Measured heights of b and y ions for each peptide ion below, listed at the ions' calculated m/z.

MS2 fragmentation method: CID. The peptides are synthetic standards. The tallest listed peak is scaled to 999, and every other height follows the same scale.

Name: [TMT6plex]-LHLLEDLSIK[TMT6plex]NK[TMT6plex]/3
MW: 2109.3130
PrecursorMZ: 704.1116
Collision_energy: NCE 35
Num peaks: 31
343.254 183 b(1)
376.276 548 y(1)
418.266 54 b(5) 2+
424.292 64 y(3) 2+
475.779 140 b(6) 2+
480.313 258 b(2)
480.834 64 y(4) 2+
490.319 258 y(2)
524.350 183 y(5) 2+
532.321 54 b(7) 2+
575.837 32 b(8) 2+
580.892 999 y(6) 2+
593.397 183 b(3)
632.379 494 b(9) 2+
638.405 161 y(7) 2+
706.481 32 b(4)
759.469 408 y(9) 2+
811.008 129 b(10) 2+
816.011 172 y(10) 2+
835.524 86 b(5)
847.577 193 y(3)
868.030 43 b(11) 2+
884.540 806 y(11) 2+
950.551 569 b(6)
960.661 86 y(4)
1047.693 86 y(5)
1063.635 64 b(7)
1160.777 32 y(6)
1263.751 11 b(9)
1275.804 11 y(7)
1404.846 11 y(8)

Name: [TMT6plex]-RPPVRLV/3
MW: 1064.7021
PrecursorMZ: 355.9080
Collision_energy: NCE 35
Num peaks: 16
118.086 39 y(1)
193.639 381 b(1) 2+
231.170 66 y(2)
242.166 13 b(2) 2+
290.692 39 b(3) 2+
292.200 92 y(5) 2+
340.226 92 b(4) 2+
340.726 999 y(6) 2+
386.271 276 b(1)
387.271 329 y(3)
418.277 105 b(5) 2+
474.819 39 b(6) 2+
483.324 263 b(2)
486.340 223 y(4)
583.393 250 y(5)
680.445 184 y(6)

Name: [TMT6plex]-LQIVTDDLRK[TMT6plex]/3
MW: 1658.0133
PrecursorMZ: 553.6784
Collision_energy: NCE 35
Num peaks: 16
266.692 10 y(2) 2+
323.234 999 y(3) 2+
343.254 20 b(1)
376.276 120 y(1)
380.748 190 y(4) 2+
471.313 50 b(2)
488.785 30 y(6) 2+
538.319 20 y(7) 2+
584.397 60 b(3)
594.861 20 y(8) 2+
642.380 20 b(9) 2+
658.890 70 y(9) 2+
683.465 50 b(4)
784.513 10 b(5)
899.540 110 b(6)
1014.567 430 b(7)

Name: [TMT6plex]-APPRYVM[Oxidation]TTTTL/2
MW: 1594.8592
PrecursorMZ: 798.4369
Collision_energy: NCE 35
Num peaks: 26
233.150 20 y(2)
301.207 639 b(1)
334.197 20 y(3)
398.260 20 b(2)
457.276 50 b(6) 2+
530.794 40 b(7) 2+
536.293 30 y(5)
581.318 70 b(8) 2+
599.810 130 y(10) 2+
631.842 260 b(9) 2+
648.337 260 y(11) 2+
651.414 90 b(4)
682.366 799 b(10) 2+
683.328 90 y(6)
732.890 969 b(11) 2+
782.396 20 y(7)
814.477 20 b(5)
913.546 130 b(6)
945.460 10 y(8)
1060.581 60 b(7)
1101.561 30 y(9)
1161.629 40 b(8)
1198.614 90 y(10)
1262.677 50 b(9)
1295.666 999 y(11)
1363.724 50 b(10)

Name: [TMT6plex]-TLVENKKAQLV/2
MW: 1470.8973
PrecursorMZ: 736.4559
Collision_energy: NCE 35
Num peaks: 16
231.170 10 y(2)
343.732 70 y(6) 2+
430.266 150 y(4)
457.779 659 b(6) 2+
514.809 20 y(9) 2+
543.370 130 b(3)
557.345 160 b(8) 2+
558.361 30 y(5)
571.351 20 y(10) 2+
621.374 719 b(9) 2+
672.413 10 b(4)
677.916 999 b(10) 2+
686.456 320 y(6)
929.541 50 y(8)
1042.646 40 b(7)
1241.741 60 b(9)

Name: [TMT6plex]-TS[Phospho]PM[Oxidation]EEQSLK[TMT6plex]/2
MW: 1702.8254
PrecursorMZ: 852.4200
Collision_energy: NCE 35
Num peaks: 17
331.218 90 b(1)
376.276 250 y(1)
489.360 80 y(2)
498.216 440 b(2)
576.392 160 y(3)
595.269 20 b(3)
687.315 50 y(9) 2+
704.450 210 y(4)
742.304 80 b(4)
833.493 230 y(5)
871.347 120 b(5)
962.536 100 y(6)
1000.390 100 b(6)
1128.448 60 b(7)
1206.624 999 y(8)
1328.564 40 b(9)
1373.622 30 y(9)

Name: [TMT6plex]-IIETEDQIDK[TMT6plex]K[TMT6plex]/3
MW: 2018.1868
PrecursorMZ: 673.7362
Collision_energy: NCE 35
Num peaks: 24
343.254 160 b(1)
367.270 999 y(2) 2+
376.276 90 y(1)
424.784 70 y(3) 2+
456.338 90 b(2)
481.326 60 y(4) 2+
545.355 699 y(5) 2+
585.381 180 b(3)
602.869 140 y(6) 2+
686.429 50 b(4)
717.914 260 y(8) 2+
733.534 130 y(2)
782.435 170 y(9) 2+
815.471 100 b(5)
822.466 110 b(10) 2+
838.977 619 y(10) 2+
848.561 90 y(3)
930.498 599 b(6)
961.645 30 y(4)
1058.557 60 b(7)
1089.703 20 y(5)
1171.641 30 b(8)
1204.730 10 y(6)
1286.668 240 b(9)

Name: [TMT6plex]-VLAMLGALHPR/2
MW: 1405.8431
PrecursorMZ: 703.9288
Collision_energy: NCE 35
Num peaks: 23
272.172 152 y(2)
329.239 455 b(1)
409.231 114 y(3)
442.323 392 b(2)
447.753 51 y(8) 2+
513.360 480 b(3)
522.315 76 y(4)
539.813 38 y(10) 2+
568.347 379 b(9) 2+
593.352 126 y(5)
616.873 202 b(10) 2+
644.400 468 b(4)
650.373 645 y(6)
757.484 329 b(5)
763.457 392 y(7)
814.506 228 b(6)
885.543 480 b(7)
894.498 443 y(8)
965.535 658 y(9)
998.627 569 b(8)
1078.619 999 y(10)
1135.686 215 b(9)
1232.739 76 b(10)

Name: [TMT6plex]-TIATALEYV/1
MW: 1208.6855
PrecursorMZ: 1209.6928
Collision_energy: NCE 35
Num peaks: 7
444.302 50 b(2)
515.339 100 b(3)
616.387 140 b(4)
687.424 300 b(5)
800.508 430 b(6)
929.551 999 b(7)
1092.614 789 b(8)

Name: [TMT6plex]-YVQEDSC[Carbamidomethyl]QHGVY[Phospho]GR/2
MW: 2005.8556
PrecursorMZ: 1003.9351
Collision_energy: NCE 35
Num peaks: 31
393.234 60 b(1)
475.170 100 y(3)
492.302 140 b(2)
528.708 20 y(8) 2+
572.224 90 y(9) 2+
574.238 130 y(4)
620.361 120 b(3)
631.260 220 y(5)
688.809 60 b(9) 2+
694.258 50 y(11) 2+
717.319 70 b(10) 2+
749.403 110 b(4)
758.288 120 y(12) 2+
766.854 140 b(11) 2+
768.319 180 y(6)
807.822 120 y(13) 2+
864.430 769 b(5)
888.369 240 b(12) 2+
896.377 190 y(7)
951.462 999 b(6)
1056.408 50 y(8)
1111.493 90 b(7)
1143.440 480 y(9)
1239.551 70 b(8)
1258.467 90 y(10)
1376.610 110 b(9)
1387.510 30 y(11)
1532.700 60 b(11)
1614.637 50 y(13)
1775.730 10 b(12)
1832.751 40 b(13)

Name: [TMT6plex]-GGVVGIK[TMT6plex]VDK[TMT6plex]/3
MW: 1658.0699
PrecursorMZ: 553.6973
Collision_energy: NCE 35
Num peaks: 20
287.192 30 b(1)
344.213 30 b(2)
376.276 480 y(1)
443.282 110 b(3)
474.318 190 y(4) 2+
491.303 100 y(2)
530.860 30 y(5) 2+
535.360 310 b(7) 2+
542.350 90 b(4)
559.371 60 y(6) 2+
584.895 140 b(8) 2+
590.371 100 y(3)
599.371 60 b(5)
608.905 150 y(7) 2+
642.408 999 b(9) 2+
658.439 40 y(8) 2+
686.950 60 y(9) 2+
712.456 50 b(6)
947.629 20 y(4)
1117.734 10 y(6)

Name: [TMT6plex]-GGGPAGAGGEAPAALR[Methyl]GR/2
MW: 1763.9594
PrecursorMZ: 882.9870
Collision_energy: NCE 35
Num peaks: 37
287.192 20 b(1)
344.213 60 b(2)
401.235 130 b(3)
402.257 20 y(3)
498.287 40 b(4)
515.341 30 y(4)
569.324 220 b(5)
570.318 40 y(12) 2+
586.378 30 y(5)
598.828 110 y(13) 2+
626.346 200 b(6)
657.415 10 y(6)
682.873 120 y(15) 2+
697.383 260 b(7)
711.384 100 y(16) 2+
739.895 130 y(17) 2+
754.468 250 y(7)
767.420 150 b(16) 2+
795.931 310 b(17) 2+
811.426 140 b(9)
825.505 589 y(8)
940.469 999 b(10)
954.548 20 y(9)
1011.506 460 b(11)
1068.591 90 y(11)
1108.558 20 b(12)
1139.628 40 y(12)
1179.596 150 b(13)
1196.649 70 y(13)
1250.633 140 b(14)
1267.687 30 y(14)
1363.717 120 b(15)
1364.739 80 y(15)
1421.761 30 y(16)
1478.782 30 y(17)
1533.833 90 b(16)
1590.855 90 b(17)

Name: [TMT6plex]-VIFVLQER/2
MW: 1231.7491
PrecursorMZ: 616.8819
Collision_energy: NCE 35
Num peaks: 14
175.119 40 y(1)
304.162 30 y(2)
329.239 579 b(1)
432.220 60 y(3)
442.323 370 b(2)
545.304 160 y(4)
589.391 739 b(3)
644.373 160 y(5)
688.460 759 b(4)
791.441 539 y(6)
801.544 450 b(5)
904.525 999 y(7)
929.602 270 b(6)
1058.645 360 b(7)